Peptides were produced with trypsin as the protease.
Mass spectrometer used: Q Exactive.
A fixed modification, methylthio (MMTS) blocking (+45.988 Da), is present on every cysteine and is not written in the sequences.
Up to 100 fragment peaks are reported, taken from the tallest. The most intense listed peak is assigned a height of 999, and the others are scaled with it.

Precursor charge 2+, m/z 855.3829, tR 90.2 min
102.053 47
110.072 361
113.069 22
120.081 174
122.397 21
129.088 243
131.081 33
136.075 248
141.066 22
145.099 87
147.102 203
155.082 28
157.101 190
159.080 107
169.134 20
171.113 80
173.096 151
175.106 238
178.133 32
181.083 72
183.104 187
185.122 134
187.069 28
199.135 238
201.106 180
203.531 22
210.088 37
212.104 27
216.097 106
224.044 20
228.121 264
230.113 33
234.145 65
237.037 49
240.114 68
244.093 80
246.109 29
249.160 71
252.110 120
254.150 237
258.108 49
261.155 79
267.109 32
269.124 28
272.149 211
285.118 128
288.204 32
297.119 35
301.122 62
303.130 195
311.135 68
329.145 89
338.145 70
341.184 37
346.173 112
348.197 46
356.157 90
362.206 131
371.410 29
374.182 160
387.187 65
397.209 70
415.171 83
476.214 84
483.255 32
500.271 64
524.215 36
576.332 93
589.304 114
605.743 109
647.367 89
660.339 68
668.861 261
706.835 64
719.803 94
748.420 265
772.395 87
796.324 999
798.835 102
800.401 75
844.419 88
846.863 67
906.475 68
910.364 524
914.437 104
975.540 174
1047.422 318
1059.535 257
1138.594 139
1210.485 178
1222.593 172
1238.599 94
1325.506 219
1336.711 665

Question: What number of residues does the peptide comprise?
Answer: Its length is 15 residues.

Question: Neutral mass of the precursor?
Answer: Multiplying (m/z − 1.00728) by 2 gives a neutral mass of 1708.751 Da.

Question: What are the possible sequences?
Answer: LSALDYHNPGGFNCR
How sure: 99%

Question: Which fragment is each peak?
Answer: 796.324 is y7; 910.364 is y8; 1047.422 is y9; 524.215 is y9^2; 1210.485 is y10; 605.743 is y10^2; 1325.506 is y11; 719.803 is y12^2; 798.835 is y14^2; 500.271 is b5; 800.401 is b7; 914.437 is b8; 254.150 is b3-H2O; 772.395 is a7; 846.863 is precursor-NH3^2; 212.104 is internal PGG; 269.124 is internal NPG; 387.187 is internal SALD; 415.171 is internal YHN; 110.072 is imm. H; 120.081 is imm. F; 136.075 is imm. Y

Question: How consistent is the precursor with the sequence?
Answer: Error in ppm: +3.7 (calculated m/z 855.3798).

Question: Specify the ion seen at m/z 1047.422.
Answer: The annotation at m/z 1047.422 is y9, which stands for the last 9 residues (HNPGGFNCR), charge 1+.